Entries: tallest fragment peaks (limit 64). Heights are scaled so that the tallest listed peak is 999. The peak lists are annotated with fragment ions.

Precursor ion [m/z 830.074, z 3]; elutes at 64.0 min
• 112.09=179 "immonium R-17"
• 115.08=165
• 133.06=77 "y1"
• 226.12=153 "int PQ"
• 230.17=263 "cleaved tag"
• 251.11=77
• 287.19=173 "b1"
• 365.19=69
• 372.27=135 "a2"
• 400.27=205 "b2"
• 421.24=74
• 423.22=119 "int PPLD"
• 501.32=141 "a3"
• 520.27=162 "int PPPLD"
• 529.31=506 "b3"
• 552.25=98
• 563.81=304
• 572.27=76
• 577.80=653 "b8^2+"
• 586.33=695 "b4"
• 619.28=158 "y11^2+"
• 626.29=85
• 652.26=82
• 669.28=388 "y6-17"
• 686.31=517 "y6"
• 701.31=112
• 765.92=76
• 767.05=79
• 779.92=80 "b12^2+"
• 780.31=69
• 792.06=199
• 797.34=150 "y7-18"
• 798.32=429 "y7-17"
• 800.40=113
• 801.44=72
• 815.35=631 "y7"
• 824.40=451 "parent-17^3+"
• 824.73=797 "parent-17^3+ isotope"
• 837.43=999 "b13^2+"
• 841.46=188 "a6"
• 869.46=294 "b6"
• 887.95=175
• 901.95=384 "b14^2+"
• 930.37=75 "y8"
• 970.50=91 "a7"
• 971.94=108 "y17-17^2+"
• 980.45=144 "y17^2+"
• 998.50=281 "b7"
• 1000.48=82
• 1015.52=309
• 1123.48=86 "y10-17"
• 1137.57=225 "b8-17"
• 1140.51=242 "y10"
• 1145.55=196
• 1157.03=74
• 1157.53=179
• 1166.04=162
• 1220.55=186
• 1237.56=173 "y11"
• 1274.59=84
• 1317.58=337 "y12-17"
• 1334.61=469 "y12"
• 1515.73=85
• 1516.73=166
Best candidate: (tmt)-GLEGPWERPPPLDEPQRDGN
Est. probability: 0.99
Elemental formula: C106[13C]4H167N30[15N]O35 | Calculated monoisotopic mass: 2487.2345 Da | Cleavages seen: 13 of 19 | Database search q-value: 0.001 | Species: Mus musculus | Measured neutral mass: 2487.200 Da

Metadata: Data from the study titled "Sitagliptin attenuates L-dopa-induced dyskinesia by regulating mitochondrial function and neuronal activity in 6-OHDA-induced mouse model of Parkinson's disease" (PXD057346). Derived from Mus musculus. Sample details: run type: fraction series; material: striatum; mixed conditions: vehicle + L-dopa and sitagliptin + L-dopa; fraction: fraction 09. Digestion was done with trypsin. The instrument in this experiment was Orbitrap Exploris 240; ions were fragmented by HCD.